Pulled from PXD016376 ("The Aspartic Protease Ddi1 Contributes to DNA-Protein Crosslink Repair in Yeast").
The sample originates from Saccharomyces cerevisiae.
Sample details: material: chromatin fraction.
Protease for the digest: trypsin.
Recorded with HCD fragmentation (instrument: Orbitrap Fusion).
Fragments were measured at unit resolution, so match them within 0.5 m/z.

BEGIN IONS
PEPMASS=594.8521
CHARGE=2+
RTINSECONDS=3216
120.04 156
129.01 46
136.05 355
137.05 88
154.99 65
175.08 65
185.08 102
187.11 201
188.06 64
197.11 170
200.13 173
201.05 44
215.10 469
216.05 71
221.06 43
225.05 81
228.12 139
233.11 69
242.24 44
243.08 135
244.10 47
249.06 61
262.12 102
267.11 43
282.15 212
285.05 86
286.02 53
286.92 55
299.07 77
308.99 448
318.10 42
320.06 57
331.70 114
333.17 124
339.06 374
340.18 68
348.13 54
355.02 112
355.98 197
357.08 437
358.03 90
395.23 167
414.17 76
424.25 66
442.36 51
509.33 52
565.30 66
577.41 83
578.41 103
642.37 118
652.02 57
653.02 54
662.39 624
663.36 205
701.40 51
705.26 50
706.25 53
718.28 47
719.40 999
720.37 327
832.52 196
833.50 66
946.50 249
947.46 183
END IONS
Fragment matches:
185.08 → y1
282.15 → y2
395.23 → y3
565.30 → y5
662.39 → y6
331.70 → y6^2
719.40 → y7
832.52 → y8
946.50 → y9
243.08 → b2
357.08 → b3
701.40 → y7-18
225.05 → b2-18
339.06 → b3-18
509.33 → b5-18
215.10 → a2
442.36 → a4
358.03 → b3 isotope
663.36 → y6 isotope
720.37 → y7 isotope
833.50 → y8 isotope
947.46 → y9 isotope
ID: EINLGPGILPR(+10) (confident, 99%)
Modifications: a heavy SILAC label on R11; Molecular formula: C47[13C]6H91N11[15N]4O15; Matched intensity: 56%; Bond coverage: 8 of 10; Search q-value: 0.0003; Species: Saccharomyces cerevisiae; Stretches of unproven order: E1-I2, G7-I8